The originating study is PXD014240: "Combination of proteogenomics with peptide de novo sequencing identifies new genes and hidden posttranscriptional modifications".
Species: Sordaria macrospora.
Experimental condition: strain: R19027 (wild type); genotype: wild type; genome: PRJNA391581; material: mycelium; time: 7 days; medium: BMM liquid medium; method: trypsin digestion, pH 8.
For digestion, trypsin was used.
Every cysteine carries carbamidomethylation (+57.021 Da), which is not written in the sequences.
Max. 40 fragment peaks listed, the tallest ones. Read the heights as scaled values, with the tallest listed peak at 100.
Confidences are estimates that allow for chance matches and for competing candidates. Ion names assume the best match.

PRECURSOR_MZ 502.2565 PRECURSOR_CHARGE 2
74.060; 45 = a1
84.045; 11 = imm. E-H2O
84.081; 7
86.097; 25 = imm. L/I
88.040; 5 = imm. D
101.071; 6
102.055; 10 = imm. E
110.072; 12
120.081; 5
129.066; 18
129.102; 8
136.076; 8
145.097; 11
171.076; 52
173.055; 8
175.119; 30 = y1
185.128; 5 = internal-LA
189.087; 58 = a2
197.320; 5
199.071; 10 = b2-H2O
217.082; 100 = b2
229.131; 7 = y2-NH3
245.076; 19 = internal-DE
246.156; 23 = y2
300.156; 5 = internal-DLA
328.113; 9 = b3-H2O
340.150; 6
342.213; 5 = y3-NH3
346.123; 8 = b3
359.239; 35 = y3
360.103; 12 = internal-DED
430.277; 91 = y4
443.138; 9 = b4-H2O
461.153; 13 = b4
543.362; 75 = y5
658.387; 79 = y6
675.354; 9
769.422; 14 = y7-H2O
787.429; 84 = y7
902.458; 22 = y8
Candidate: TDEDLALAR (0.99)
Modified residues: none
Formula: C41H70N12O17
Monoisotopic mass: 1002.4982 Da
Precursor error: +0.3 ppm
Explained intensity: 84%
Bonds covered: 8 of 8
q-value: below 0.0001
Protein: G domain-containing protein (SMACR_05289, A0A8S8ZJY5)
Stretches of unproven order: none